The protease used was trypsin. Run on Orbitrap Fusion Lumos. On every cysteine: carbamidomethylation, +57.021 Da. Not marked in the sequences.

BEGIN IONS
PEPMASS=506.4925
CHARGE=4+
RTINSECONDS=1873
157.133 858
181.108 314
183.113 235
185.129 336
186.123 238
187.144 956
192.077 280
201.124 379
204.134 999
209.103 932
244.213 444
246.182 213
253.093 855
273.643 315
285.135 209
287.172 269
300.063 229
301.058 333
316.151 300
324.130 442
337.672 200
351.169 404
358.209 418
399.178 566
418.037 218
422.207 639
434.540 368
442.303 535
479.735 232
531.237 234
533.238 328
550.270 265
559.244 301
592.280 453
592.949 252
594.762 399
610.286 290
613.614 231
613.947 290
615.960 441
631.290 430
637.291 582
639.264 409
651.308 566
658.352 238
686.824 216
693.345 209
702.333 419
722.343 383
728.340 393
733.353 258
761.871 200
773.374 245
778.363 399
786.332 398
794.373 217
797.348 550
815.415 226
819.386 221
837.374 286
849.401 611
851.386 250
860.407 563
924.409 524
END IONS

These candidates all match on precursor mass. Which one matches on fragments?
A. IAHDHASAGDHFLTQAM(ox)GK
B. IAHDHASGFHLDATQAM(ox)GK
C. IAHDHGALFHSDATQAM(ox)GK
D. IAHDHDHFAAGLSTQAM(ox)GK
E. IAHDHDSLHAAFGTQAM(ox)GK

Answer: C, IAHDHGALFHSDATQAM(ox)GK. Matched ions (b and y): 11 for A, 13 for B, 19 for C, 10 for D and 10 for E.

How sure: 99%
Peak annotations: 204.134 y2, 351.169 y3, 422.207 y4, 550.270 y5, 651.308 y6, 722.343 y7, 837.374 y8, 924.409 y9, 531.237 y10++, 851.386 y16++, 613.614 y17+++, 637.291 y18+++, 185.129 b2, 631.290 b6, 316.151 b6++, 702.333 b7, 815.415 b8, 434.540 b12+++, 686.824 b13++, 186.123 y2-H2O, 287.172 y3-CH4SO, 358.209 y4-CH4SO, 533.238 y5-NH3, 658.352 y7-CH4SO, 773.374 y8-CH4SO, 860.407 y9-CH4SO, 819.386 y16-CH4SO++, 728.340 b14-H2O++, 157.133 a2, 324.130 AHD internal, 613.947 y17+++ iso1